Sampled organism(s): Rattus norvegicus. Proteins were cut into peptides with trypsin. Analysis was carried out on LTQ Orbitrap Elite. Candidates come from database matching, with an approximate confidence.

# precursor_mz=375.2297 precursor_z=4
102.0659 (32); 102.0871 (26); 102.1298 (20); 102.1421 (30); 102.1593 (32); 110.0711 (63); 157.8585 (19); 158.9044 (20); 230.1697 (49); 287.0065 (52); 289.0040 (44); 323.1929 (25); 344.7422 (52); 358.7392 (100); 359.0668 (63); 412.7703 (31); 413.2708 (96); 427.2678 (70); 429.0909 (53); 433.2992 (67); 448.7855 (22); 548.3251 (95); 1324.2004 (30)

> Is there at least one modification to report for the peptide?
Yes, the peptide carries a TMT 6/10/11-plex tag on the N-terminus, a TMT 6/10/11-plex tag on K2 and a TMT 6/10/11-plex tag on K7.

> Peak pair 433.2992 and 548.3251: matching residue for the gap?
With a residue mass of 115.0269, aspartate (D) matches the gap of 115.0259.

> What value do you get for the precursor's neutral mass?
Take the m/z, subtract 1.00728, multiply what remains by 4, and you get 1496.890 Da.

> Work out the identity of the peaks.
  433.2992 y2
  548.3251 y3
  323.1929 y4^2
  358.7392 b2^2
  427.2678 b3^2
  110.0711 imm(H)
  230.1697 intact tag

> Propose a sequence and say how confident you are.
(tmt)-EK(tmt)HPDGK(tmt) - 0.99

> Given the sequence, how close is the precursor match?
The expected m/z is 375.2303, making the error -1.5 ppm.

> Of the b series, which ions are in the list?
b2 and b3.